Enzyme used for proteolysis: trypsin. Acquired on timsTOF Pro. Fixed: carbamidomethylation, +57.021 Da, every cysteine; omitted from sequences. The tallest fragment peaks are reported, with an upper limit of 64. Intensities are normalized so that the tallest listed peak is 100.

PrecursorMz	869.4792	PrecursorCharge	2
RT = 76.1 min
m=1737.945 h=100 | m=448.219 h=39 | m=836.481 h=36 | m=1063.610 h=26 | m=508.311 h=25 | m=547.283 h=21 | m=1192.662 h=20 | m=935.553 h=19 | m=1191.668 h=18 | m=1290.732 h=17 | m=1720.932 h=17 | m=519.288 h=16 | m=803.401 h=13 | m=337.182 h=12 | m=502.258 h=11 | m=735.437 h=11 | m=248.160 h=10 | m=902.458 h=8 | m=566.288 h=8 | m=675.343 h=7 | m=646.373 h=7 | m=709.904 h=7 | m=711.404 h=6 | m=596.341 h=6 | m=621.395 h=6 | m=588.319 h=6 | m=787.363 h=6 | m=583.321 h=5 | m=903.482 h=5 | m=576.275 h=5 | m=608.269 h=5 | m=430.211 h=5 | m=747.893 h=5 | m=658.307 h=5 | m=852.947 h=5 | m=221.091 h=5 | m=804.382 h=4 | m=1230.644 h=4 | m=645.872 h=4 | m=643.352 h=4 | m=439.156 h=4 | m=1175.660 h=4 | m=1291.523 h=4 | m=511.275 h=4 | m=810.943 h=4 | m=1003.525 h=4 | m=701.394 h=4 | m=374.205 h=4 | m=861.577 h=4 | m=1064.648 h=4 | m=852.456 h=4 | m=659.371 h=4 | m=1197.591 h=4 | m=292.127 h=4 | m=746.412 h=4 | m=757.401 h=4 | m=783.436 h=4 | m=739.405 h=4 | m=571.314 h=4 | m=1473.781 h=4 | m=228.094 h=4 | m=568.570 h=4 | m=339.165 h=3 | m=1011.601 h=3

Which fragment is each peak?
y(2) at 248.16 | y(4) at 508.31 | y(5) at 621.40 | y(6) at 735.44 | y(7) at 836.48 | y(8) at 935.55 | y(9) at 1063.61 | y(10) at 1191.67 | y(10)(2+) at 596.34 | y(11) at 1290.73 | y(11)(2+) at 645.87 | y(12)(2+) at 709.90 | b(2) at 221.09 | b(4) at 448.22 | b(5) at 547.28 | b(6) at 675.34 | b(7) at 803.40 | b(9) at 1003.53 | b(11) at 1230.64 | y(12)-17(2+) at 701.39 | b(4)-18 at 430.21 | a(5) at 519.29 | precursor at 1737.95 | y(10) iso1 at 1192.66

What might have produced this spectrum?
YGVQVQQVTNIFITK, confident

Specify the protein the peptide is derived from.
Ectonucleotide pyrophosphatase/phosphodiesterase family member 5 (ENPP5, F1N5W4), residues 57 to 71.

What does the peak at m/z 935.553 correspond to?
The ion observed at m/z 935.553 is y(8). It represents the last 8 residues (VTNIFITK), charge 1+.

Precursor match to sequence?
From the calculated m/z, 869.4803, an error of -1.3 ppm follows.